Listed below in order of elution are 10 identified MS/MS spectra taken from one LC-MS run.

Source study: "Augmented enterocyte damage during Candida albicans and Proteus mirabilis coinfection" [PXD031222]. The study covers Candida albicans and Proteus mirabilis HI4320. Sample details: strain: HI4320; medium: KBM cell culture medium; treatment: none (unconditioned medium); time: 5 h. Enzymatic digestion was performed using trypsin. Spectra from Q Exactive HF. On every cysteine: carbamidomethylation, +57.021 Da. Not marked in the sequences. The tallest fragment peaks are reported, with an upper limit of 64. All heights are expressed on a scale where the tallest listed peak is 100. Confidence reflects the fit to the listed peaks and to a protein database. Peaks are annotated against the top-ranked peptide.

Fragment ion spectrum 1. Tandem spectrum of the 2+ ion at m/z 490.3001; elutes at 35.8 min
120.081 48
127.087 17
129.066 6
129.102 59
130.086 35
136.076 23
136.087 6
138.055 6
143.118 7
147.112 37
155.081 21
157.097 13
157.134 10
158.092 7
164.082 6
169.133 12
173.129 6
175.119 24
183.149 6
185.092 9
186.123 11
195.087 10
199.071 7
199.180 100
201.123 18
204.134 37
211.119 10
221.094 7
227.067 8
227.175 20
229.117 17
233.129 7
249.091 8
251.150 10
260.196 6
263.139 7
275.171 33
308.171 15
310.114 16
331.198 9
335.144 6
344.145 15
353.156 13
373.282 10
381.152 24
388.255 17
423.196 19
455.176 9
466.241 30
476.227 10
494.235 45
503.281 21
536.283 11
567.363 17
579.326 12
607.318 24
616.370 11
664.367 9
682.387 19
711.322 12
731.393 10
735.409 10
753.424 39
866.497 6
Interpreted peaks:
129.102	y1-H2O
147.112	y1
130.086	y1-NH3
503.281	y4
388.255	y3
616.370	y5
251.150	b2
260.196	y2
866.497	y7
Proposed peptide: LHLIDQLK - highly likely, 90%
Residues the ladder does not order: none

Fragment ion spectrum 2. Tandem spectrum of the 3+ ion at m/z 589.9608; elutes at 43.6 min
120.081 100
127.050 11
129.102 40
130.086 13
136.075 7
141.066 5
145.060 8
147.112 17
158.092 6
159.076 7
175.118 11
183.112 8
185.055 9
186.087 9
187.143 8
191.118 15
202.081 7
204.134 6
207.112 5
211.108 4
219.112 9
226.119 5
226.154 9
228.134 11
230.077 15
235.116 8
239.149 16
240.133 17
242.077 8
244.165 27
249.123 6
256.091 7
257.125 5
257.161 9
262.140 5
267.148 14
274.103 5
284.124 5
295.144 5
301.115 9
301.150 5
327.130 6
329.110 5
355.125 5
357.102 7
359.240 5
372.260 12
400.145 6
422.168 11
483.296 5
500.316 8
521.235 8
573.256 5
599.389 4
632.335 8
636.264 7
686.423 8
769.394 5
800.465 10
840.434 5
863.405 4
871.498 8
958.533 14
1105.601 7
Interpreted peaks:
120.081	immonium F
129.102	y1-H2O
244.165	y2
147.112	y1
230.077	DN internal
191.118	AF-CO internal
267.148	FF-CO internal
958.533	y9
130.086	y1-NH3
372.260	y3
127.050	b2-H2O
228.134	VQ internal
800.465	y7
301.115	DNA internal
257.161	QK internal
186.087	NA internal
226.154	y2-H2O
219.112	AF internal
686.423	y6
871.498	y8
242.077	b3-H2O
500.316	y4
145.060	b2
357.102	b4-NH3
1105.601	y10
159.076	SA internal
202.081	NS internal
158.092	NA-CO internal
257.125	NAA internal
295.144	FF internal
141.066	SA-H2O internal
483.296	y4-NH3
301.150	NSV internal
599.389	y5
Proposed peptide: GSDNAAFFSANSVQKPK - almost certain, 99%
Residues the ladder does not order: G1-S2, D3-F7
Likely also present: KEFPEGIEAHGTDALR, 3+, precursor 590.63. Ions: y1 175.118, y3 359.240, y6 632.335, y7 769.394, y8 840.434

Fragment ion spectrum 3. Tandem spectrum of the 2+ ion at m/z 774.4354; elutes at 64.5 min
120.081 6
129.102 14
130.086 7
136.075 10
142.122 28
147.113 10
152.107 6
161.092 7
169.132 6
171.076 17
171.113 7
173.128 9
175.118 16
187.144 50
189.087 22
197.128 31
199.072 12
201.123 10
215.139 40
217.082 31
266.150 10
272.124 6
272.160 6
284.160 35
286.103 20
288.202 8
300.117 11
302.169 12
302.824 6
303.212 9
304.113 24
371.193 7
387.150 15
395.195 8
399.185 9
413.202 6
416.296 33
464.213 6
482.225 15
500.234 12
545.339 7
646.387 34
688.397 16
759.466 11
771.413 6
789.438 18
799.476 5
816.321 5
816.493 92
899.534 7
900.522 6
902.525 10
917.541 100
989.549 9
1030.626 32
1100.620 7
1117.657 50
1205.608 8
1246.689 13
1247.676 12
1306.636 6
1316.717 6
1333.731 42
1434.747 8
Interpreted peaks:
917.541	y8
816.493	y7
1117.657	y10
187.144	a2
1333.731	y12
215.139	b2
284.160	b3-H2O
646.387	y5
416.296	y3
1030.626	y9
217.082	SE internal
197.128	b2-H2O
304.113	SES internal
189.087	TS internal
286.103	SES-H2O internal
171.076	TS-H2O internal
129.102	y1-H2O
1246.689	y11
302.169	b3
500.234	b5-H2O
199.072	SE-H2O internal
759.466	y6
201.123	SL internal
147.113	y1
303.212	y2
173.128	SL-CO internal
545.339	y4
161.092	TS-CO internal
171.113	GL internal
1100.620	y10-NH3
899.534	y8-H2O
130.086	y1-NH3
413.202	b4-H2O
272.160	LTG internal
Proposed peptide: ITSESLTGLTELRK - almost certain, 99%
Residues the ladder does not order: I1-T2

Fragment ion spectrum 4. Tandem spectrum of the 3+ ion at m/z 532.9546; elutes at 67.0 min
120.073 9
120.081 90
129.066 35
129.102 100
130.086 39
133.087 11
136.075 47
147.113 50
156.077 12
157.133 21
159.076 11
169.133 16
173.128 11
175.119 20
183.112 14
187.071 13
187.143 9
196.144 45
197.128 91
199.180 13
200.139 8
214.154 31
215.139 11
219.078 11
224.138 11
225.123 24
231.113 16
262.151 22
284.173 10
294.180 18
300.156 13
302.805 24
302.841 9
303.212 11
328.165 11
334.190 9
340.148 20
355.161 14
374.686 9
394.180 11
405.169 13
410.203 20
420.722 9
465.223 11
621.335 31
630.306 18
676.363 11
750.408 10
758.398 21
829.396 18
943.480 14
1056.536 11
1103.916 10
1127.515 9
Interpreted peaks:
129.102	y1-H2O
120.081	immonium F
147.113	y1
130.086	y1-NH3
621.335	y6
214.154	a2
225.123	b2-NH3
758.398	y7
340.148	b3-NH3
410.203	b4-H2O
294.180	y2
183.112	y3²⁺
943.480	y9
300.156	IDA internal
224.138	b2-H2O
750.408	b7-H2O
Proposed peptide: QIDAILNAHGAQAFK - highly likely, 90%
Residues the ladder does not order: Q1-L6, N7-A8, G10-Q12

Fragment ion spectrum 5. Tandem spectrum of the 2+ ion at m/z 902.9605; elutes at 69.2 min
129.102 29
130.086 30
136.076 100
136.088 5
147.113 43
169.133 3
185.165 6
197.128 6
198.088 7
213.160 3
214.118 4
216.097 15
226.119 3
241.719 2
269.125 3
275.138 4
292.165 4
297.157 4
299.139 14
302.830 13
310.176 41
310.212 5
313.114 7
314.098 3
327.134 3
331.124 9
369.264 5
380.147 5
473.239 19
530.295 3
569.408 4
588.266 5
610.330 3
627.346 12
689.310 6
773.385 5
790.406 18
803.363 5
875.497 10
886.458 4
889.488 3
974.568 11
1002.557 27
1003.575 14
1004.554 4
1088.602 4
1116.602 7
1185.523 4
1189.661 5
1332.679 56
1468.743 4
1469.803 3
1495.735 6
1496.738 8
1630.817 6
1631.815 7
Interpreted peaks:
136.076	immonium Y
1332.679	b11
147.113	y1
310.176	y2
130.086	y1-NH3
129.102	y1-H2O
1002.557	b8
473.239	y3
790.406	b6
216.097	NT internal
299.139	YY-CO internal
627.346	b5
974.568	a8
331.124	NTD internal
1496.738	b12 isotope
313.114	NTD-H2O internal
198.088	NT-H2O internal
1116.602	b9
185.165	a2
1495.735	b12
689.310	y5
369.264	b3
588.266	y4
773.385	b6-NH3
380.147	TDY internal
803.363	y6
292.165	y2-H2O
214.118	VN internal
886.458	b7-NH3
1088.602	a9
327.134	YY internal
213.160	b2
Proposed peptide: VLREEYLVNTDYYK - almost certain, 99%
Residues the ladder does not order: V1-L2, L7-V8

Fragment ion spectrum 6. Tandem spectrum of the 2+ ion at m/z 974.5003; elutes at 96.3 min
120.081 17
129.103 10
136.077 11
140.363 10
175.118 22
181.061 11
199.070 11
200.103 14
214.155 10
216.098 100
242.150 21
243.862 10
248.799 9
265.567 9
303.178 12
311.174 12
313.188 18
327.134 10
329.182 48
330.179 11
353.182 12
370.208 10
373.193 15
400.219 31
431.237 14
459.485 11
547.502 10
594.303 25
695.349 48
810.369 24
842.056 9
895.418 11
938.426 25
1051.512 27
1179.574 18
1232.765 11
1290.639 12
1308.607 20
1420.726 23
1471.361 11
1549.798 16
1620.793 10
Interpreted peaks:
216.098	b2
329.182	b3
695.349	y5
400.219	b4
1051.512	y8
938.426	y7
594.303	y4
810.369	y6
1420.726	y11
175.118	y1
242.150	QL internal
313.188	QLA internal
1179.574	y9
200.103	AQ internal
431.237	y3
311.174	b3-H2O
303.178	y2
199.070	b2-NH3
136.077	immonium Y
370.208	QLQ internal
214.155	QL-CO internal
Proposed peptide: SQLAQLQQLQDTYQQR - almost certain, 99%
Residues the ladder does not order: S1-Q2, L6-Q7

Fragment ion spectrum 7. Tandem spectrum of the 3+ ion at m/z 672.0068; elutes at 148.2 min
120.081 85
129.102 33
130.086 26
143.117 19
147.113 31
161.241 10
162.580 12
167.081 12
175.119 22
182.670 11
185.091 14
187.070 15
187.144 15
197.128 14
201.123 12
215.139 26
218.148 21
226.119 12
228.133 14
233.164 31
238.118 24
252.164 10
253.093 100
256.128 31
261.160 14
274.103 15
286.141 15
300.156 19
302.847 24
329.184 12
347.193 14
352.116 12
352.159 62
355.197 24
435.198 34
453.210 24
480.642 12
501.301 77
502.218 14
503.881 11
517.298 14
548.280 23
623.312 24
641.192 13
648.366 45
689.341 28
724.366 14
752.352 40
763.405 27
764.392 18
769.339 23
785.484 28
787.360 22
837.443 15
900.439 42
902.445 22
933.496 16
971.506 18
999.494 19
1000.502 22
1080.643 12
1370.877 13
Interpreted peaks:
253.093	b2
120.081	immonium F
501.301	y5
352.159	b3
648.366	y6
752.352	b7
435.198	b4-H2O
129.102	y1-H2O
256.128	PSA internal
147.113	y1
763.405	y7
130.086	y1-NH3
215.139	TL internal
355.197	PSAV internal
623.312	b6
453.210	b4
238.118	PSA-H2O internal
548.280	b5-H2O
300.156	LGE internal
933.496	y9
187.144	TL-CO internal
187.070	GE internal
274.103	TDG internal
197.128	TL-H2O internal
185.091	PS internal
201.123	VT internal
167.081	PS-H2O internal
Proposed peptide: DHVTLGELTDGLDFPSAVK - almost certain, 99%
Residues the ladder does not order: D1-H2, L5-G6, L8-D10, G11-L12, P15-V18
Likely also present: DRVEDATLVLNVGDAVEAK, 3+, precursor 672.02. Ions: y2 218.148, y3 347.193, y5 517.298, y7 689.341, b7 787.360, b8 900.439

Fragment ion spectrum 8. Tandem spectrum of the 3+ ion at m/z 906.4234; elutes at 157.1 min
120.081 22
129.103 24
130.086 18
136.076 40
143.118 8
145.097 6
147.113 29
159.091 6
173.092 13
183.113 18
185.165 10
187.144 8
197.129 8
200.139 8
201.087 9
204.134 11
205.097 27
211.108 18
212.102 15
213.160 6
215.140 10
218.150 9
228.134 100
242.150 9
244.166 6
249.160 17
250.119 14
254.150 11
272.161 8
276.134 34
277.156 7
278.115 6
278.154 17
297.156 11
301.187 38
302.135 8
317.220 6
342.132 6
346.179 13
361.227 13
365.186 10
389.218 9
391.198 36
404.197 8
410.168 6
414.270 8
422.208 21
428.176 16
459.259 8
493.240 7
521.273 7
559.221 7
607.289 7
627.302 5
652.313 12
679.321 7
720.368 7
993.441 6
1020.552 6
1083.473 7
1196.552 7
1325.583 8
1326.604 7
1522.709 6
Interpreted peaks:
228.134	b2
136.076	immonium Y
391.198	b3
147.113	y1
129.103	y1-H2O
120.081	immonium F
422.208	y4
211.108	b2-NH3
130.086	y1-NH3
249.160	YL-CO internal
278.154	y2
250.119	NY-CO internal
173.092	TA internal
652.313	y6
365.186	y3
215.140	LT internal
201.087	AE internal
197.129	LT-H2O internal
200.139	a2
187.144	LT-CO internal
404.197	y4-H2O
302.135	TAE internal
277.156	YL internal
1196.552	b10
521.273	y5
278.115	NY internal
145.097	TA-CO internal
159.091	immonium W
342.132	PED internal
993.441	y9
Proposed peptide: LNYLTAEEFDSWVRPEDMVGSMK - highly likely, 90%
Residues the ladder does not order: L1-N2, L4-D10, S11-R14, P15-D17
Likely also present: FGALVELNCETDFVAK, 2+, precursor 906.94. Ions: b2 205.097, y2 218.150, b3 276.134, y3 317.220, b4 389.218, y9 1083.473

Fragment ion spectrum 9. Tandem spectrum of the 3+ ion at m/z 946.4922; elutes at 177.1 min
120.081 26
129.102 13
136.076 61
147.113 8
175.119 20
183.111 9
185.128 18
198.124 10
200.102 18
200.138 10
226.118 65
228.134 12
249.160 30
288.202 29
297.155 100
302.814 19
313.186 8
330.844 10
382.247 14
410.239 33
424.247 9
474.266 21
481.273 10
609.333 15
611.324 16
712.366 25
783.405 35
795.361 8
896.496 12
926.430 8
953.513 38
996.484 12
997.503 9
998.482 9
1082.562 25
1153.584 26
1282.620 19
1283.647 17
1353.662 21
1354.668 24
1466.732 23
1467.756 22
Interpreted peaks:
297.155	PQA internal
226.118	PQ internal
136.076	immonium Y
953.513	y9
783.405	y7
410.239	IPQA internal
249.160	a2
288.202	y2
1153.584	y11
1082.562	y10
712.366	y6
1354.668	b13-NH3
1466.732	y14
1467.756	b14-NH3
1353.662	y13
474.266	y4
175.119	y1
1282.620	y12
185.128	AI internal
200.102	QA internal
611.324	y5
609.333	PQAIAQ internal
896.496	y8
481.273	PQAIA internal
198.124	PQ-CO internal
313.186	QAI internal
Proposed peptide: YIPQAIAQGVCAVLAEAEGIATHGEIR - almost certain, 99%
Residues the ladder does not order: Y1-V13, G24-E25

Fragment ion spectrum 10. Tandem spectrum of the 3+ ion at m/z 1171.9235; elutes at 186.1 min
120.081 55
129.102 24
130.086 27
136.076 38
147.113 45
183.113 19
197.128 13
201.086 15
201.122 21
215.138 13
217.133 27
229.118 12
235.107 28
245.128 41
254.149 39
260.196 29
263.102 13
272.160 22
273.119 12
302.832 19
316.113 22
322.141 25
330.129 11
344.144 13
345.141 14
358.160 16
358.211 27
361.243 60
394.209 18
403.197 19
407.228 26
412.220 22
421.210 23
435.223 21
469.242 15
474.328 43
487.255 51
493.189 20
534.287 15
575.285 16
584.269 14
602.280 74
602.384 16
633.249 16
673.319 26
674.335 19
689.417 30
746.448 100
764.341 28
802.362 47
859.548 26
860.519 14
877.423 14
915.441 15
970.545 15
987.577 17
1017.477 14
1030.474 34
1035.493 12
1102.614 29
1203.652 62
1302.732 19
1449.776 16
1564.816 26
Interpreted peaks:
746.448	y7
602.280	PFLED internal
1203.652	y11
361.243	y3
120.081	immonium F
487.255	PFLE internal
147.113	y1
474.328	y4
245.128	PF internal
254.149	b3-H2O
136.076	immonium Y
689.417	y6
260.196	y2
1102.614	y10
235.107	AY internal
764.341	b7
358.211	PFL internal
130.086	y1-NH3
217.133	PF-CO internal
407.228	a4
673.319	PFLEDA internal
1564.816	y14
322.141	SAY internal
129.102	y1-H2O
421.210	SAYV internal
316.113	EDA internal
272.160	b3
201.122	b2
435.223	b4
493.189	YVDD internal
183.113	b2-H2O
1302.732	y12
403.197	SAPF internal
987.577	y9
602.384	y5
358.160	LED internal
1449.776	y13
970.545	y9-NH3
534.287	b5
201.086	AE internal
877.423	b8
345.141	TDQ internal
1017.477	b10-H2O
197.128	LT-H2O internal
215.138	LT internal
263.102	DF internal
344.144	DDI internal
273.119	GSQ internal
1035.493	b10
229.118	DI internal
330.129	VDD internal
Proposed peptide: LSAYVDDISAPFLEDAEIDFVTDQLGSQLTLK - almost certain, 99%
Residues the ladder does not order: L1-S2, S9-A10, P11-I18, Q24-L25